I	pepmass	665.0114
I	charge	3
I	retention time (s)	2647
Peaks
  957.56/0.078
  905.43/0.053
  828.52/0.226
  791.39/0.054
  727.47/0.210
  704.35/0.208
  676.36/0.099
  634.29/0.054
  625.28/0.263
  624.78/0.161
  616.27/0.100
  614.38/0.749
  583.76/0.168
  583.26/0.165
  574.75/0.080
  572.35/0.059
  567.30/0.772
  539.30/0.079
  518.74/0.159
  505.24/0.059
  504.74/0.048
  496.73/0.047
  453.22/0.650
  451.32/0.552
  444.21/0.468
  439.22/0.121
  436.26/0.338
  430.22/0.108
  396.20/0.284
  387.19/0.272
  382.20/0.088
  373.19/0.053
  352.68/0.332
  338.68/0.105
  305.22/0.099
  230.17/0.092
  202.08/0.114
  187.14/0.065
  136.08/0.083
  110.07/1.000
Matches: {"[+304.2071]-MMHSNMETLYK[+304.2071]": "confident, 99%"}
Calculated mass: 1992.0128 Da
Error: -0.2 ppm
Matched intensity: 86%
Protein match: Protein diaphanous homolog 1 (DIAPH1, O60610)
Organism: Homo sapiens
Order not shown by the fragments: none
Ion assignments:
ion	m/z
immonium H	110.07
immonium Y	136.08
internal-SN	202.08
whole tag	305.22
b3(2+)	352.68
b4-H2O(2+)	387.19
b4(2+)	396.20
b1	436.26
b5-H2O(2+)	444.21
y1	451.32
b5(2+)	453.22
b6(2+)	518.74
a2	539.30
b2	567.30
b7-NH3(2+)	574.75
b7(2+)	583.26
b7(2+)+i	583.76
y2	614.38
b8-H2O(2+)	624.78
a3	676.36
b3	704.35
y3	727.47
b4	791.39
y4	828.52
b5	905.43
y5	957.56

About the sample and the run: The sample was obtained from Homo sapiens. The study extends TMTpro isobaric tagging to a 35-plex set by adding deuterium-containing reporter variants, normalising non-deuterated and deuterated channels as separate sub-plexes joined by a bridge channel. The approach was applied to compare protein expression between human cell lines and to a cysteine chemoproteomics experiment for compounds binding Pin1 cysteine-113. Experimental condition: material: cells. The digestion used trypsin. Frag. method: HCD.